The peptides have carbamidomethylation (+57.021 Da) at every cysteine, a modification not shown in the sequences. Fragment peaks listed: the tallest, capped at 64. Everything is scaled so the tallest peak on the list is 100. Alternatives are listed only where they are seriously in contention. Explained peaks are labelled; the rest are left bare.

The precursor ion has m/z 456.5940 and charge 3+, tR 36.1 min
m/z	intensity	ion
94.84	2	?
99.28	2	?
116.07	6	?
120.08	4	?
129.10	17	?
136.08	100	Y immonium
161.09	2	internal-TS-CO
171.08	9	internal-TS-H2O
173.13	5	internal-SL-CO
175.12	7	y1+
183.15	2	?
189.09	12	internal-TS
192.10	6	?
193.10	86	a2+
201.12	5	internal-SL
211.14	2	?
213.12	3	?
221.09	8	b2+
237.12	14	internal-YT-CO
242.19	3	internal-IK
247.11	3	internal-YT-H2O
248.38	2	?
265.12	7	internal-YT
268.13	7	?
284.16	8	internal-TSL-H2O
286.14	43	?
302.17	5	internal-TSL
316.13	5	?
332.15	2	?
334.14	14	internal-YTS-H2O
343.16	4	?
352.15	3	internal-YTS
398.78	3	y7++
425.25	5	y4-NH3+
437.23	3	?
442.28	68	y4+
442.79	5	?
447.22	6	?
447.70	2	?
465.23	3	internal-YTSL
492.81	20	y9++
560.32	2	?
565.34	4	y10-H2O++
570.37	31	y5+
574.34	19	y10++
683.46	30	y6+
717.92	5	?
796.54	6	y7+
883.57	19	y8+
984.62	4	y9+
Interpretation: GYYTSLIKPGLR (99%)
Modifications: none
Formula: C64H102N16O17
Calculated mass: 1366.7609 Da
Matched intensity: 79%
Cleavages seen: 8 of 11
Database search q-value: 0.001
From protein: Sphingomyelin phosphodiesterase A (sgmA, Q55C09)
Residues: 339-350
Species: Dictyostelium discoideum
Measured neutral mass: 1366.760 Da

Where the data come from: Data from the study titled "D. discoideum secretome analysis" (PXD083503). This one is from Dictyostelium discoideum. Conditions of this sample: material: culture supernatant (secretome); treatment: starvation; time: 6 h; medium: phosphate buffer-sorbitol with 100 µM CaCl2. Cleavage enzyme: trypsin. Source instrument: Q Exactive.